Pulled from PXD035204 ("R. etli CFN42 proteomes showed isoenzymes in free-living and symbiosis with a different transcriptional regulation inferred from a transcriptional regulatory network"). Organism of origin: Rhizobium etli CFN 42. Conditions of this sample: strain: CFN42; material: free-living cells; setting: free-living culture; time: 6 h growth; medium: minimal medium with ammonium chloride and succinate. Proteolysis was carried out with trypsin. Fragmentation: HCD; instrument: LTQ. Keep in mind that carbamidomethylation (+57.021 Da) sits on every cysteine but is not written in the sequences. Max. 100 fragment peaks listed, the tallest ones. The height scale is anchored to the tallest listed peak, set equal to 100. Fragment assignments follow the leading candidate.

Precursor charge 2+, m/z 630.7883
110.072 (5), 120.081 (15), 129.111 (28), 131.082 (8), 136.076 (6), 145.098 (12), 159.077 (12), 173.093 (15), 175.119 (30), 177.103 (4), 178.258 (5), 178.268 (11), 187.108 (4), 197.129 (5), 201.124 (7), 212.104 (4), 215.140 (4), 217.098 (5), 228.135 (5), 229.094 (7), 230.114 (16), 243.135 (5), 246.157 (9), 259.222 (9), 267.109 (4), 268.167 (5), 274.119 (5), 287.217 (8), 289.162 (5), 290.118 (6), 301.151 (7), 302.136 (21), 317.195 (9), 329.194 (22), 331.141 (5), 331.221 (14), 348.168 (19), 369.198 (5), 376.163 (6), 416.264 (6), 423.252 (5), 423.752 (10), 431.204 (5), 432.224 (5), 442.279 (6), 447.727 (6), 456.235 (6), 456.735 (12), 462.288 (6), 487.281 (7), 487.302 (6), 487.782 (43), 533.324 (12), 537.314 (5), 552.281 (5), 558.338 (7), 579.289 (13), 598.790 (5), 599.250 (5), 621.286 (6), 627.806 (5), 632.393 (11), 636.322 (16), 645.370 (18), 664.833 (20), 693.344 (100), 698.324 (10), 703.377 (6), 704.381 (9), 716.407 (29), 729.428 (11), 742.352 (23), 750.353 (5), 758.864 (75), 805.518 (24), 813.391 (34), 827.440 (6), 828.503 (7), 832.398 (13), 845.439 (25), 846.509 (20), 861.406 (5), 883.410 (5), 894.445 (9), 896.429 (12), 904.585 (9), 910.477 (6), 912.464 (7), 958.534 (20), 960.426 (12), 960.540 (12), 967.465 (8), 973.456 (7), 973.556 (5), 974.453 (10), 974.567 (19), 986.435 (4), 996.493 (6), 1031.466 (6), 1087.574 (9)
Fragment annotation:
175.119	y1 +R
246.157	y2 +A
317.195	y3 +A
432.224	y4 +D
579.289	y5 +F
742.352	y6 +Y
813.391	y7 +A
960.426	y8 +M[Oxidation]
1031.466	y9 +A
159.077	b2 +SA
230.114	b3 +A
301.151	b4 +A
896.429	y8-CH4SO
967.465	y9-CH4SO
212.104	b3-H2O
131.082	a2
598.790	prec-CH4SO++
120.081	Imm-F
136.076	Imm-Y
Top candidate: SAAAM[Oxidation]AYFDAAR
Match confidence: 99%
Modifications: oxidation on M5 | Chemical formula: C54H81N15O18S | Mass error: +1.2 ppm | Cleavages seen: 10 of 11 | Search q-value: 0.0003 | Protein: Septum site-determining protein MinD (minD, Q2JZU3) | Residues: 232-243 | Protein's organism: Rhizobium etli | Neutral mass: 1259.562 Da
Probable co-eluting peptide: TAELEASAAQLR, 2+, precursor 630.33. Ions: b2 173.093, b3 302.136, y3 416.264, y4 487.302, y5 558.338, y6 645.370, y7 716.407, y9 958.534, y10 1087.574